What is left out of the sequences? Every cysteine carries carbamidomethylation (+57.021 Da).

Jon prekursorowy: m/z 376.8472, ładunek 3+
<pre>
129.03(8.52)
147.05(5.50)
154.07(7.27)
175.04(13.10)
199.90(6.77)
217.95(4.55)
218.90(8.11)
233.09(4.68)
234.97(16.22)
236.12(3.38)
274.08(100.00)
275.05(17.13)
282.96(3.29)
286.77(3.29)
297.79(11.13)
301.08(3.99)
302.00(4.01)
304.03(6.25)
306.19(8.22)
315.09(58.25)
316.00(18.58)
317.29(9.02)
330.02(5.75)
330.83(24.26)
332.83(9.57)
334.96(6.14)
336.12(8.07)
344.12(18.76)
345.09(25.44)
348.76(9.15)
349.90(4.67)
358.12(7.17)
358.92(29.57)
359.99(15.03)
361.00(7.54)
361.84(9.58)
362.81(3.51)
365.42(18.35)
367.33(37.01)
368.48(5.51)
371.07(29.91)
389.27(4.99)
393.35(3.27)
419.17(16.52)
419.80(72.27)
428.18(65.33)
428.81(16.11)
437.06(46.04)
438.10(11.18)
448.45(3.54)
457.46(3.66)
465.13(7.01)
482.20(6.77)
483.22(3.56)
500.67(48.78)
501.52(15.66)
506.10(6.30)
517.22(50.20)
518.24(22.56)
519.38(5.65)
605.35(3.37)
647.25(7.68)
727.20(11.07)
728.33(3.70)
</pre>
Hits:
  KSEHEEDVR: 0.99
Modifications: none
Theoretical neutral mass: 1127.5207 Da
Share of listed intensity explained: 30%
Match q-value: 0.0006
Source protein: Pullulanase (HNR31_000609, A0A7V9Z4E6)
Measured neutral mass: 1127.520 Da
Stretches of unproven order: S2-E3
Assigned peaks:
175.04 y1
274.08 y2
306.19 b5^2+
345.09 b3
361.84 b6-H2O^2+
389.27 y3
419.17 b7-H2O^2+
428.18 b7^2+
482.20 b4
500.67 y8^2+
647.25 y5

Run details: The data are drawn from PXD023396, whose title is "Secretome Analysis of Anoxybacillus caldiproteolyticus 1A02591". The sample was obtained from Thermaerobacillus caldiproteolyticus. Sample details: strain: 1A02591; material: culture supernatant (secretome); medium: casein medium (0.3% casein, 0.2% yeast extract, artificial seawater, pH 7.5); time: 12 h growth at 55°C; extract: TCA/acetone precipitated proteins, trypsin digest; genome: JAEILW000000000. The protein sample was treated with trypsin for digestion. Instrument: LTQ Orbitrap Elite, CID. MS2 resolution: low (0.5 m/z tolerance).